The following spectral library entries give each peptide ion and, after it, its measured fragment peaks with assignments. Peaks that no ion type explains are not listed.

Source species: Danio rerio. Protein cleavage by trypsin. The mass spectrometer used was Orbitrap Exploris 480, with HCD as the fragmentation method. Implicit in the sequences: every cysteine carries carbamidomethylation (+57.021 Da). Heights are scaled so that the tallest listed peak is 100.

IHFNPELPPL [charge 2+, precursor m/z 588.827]
120.081 14 immonium F
132.102 9 y1
229.155 76 y2
251.151 14 b2
326.208 100 y3
340.187 8 int. PEL
341.145 7 int. NPE
398.219 12 b3
399.176 6 int. HFN
512.261 23 b4
710.360 7 a6
738.355 26 b6
823.445 6 a7
851.447 26 b7
How sure: 99%

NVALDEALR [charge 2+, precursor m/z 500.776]
157.134 5 int. AL-CO
175.119 9 y1
185.129 5 int. AL
186.124 68 a2
214.119 21 b2
271.178 3 y2-NH3
284.197 3 int. VAL
285.157 8 b3
359.241 7 y3
488.286 18 y4
603.310 21 y5
716.395 28 y6
787.430 100 y7
How sure: 99%